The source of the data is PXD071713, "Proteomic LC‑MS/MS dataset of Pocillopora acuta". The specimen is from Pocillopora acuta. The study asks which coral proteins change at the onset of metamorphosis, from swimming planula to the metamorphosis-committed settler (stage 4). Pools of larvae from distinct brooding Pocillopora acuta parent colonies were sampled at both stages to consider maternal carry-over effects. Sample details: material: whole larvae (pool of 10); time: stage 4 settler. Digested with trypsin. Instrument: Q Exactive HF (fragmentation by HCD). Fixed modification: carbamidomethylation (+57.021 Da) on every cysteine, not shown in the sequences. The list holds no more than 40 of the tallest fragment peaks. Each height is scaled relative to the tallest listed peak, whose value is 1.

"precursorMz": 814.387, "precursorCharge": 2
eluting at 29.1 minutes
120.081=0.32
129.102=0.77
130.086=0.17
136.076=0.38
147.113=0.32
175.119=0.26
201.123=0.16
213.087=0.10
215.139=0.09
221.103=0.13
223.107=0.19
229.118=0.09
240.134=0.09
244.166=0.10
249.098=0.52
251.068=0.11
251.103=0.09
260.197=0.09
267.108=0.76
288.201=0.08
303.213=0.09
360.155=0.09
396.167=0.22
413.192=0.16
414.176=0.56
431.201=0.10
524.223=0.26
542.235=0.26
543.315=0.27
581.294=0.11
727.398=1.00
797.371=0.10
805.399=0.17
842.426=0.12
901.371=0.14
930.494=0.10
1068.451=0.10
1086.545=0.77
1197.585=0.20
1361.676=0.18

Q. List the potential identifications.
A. EHFQPFDPSPDAIK (0.99)

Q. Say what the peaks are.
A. y(1)+ (147.113); y(2)+ (260.197); y(5)+ (543.315); y(7)+ (727.398); y(8)+ (842.426); y(10)+ (1086.545); y(12)+ (1361.676); b(2)+ (267.108); b(3)+ (414.176); b(4)+ (542.235); y(1)-H2O+ (129.102); y(1)-NH3+ (130.086); y(11)-NH3+ (1197.585); b(2)-H2O+ (249.098); b(3)-H2O+ (396.167); b(4)-H2O+ (524.223); b(9)-NH3+ (1068.451); DP internal (213.087); PFD internal (360.155); HFQ internal (413.192); PSPDAI internal (581.294); F immonium (120.081)

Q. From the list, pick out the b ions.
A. b2, b3 and b4.

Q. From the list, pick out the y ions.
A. y1, y2, y5, y7, y8, y10 and y12.

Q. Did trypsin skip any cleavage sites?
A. Zero missed sites.

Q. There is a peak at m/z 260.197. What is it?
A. That's y(2)+ at m/z 260.197, in other words the last 2 residues (IK), charge 1+.